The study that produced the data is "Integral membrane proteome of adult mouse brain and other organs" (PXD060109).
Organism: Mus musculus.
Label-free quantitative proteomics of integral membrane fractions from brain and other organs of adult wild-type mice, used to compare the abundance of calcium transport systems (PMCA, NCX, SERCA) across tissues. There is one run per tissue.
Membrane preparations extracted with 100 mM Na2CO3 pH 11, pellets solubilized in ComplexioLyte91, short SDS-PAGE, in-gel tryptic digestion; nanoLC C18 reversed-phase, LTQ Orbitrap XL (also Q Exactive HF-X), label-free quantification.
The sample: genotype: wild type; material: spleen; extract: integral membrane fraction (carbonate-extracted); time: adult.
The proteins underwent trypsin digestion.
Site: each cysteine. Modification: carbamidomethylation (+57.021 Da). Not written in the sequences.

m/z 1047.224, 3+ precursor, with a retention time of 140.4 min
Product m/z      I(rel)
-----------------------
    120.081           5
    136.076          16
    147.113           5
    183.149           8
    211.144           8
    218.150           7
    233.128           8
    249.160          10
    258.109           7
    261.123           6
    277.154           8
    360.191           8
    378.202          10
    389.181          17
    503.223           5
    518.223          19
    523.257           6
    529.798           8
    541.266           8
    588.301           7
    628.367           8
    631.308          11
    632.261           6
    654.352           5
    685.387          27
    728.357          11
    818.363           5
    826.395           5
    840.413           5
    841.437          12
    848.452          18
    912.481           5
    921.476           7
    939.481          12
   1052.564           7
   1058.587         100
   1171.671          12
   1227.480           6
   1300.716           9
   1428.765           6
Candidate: IYTYIGEVLVSVNPYQELPLYGPEAIAK - 0.99
Mods: none
Chemical formula: C149H227N31O43
Matched intensity: 88%
Backbone bonds with an ion: 16 of 27
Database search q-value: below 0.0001
Precursor neutral mass: 3138.650 Da
Order not fixed by the main ion series: I1-Y2, G6-E7, V10-Y15, P19-L20, P23-I26
Labelled peaks:
136.08 → imm Y
147.11 → y1
183.15 → internal-LP-CO
211.14 → internal-LP
218.15 → y2
233.13 → internal-PY-CO
249.16 → a2
258.11 → internal-QE
261.12 → internal-PY
277.15 → b2
360.19 → b3-H2O
378.20 → b3
389.18 → internal-PYQ
503.22 → internal-NPYQ
518.22 → internal-PYQE
523.26 → b4-H2O
529.80 → y10++
541.27 → b4
628.37 → y6
631.31 → internal-PYQEL
654.35 → b5
685.39 → y7
728.36 → internal-PYQELP
840.41 → b7
848.45 → y8
921.48 → b8-H2O
939.48 → b8
1052.56 → b9
1058.59 → y10
1171.67 → y11
1300.72 → y12
1428.77 → y13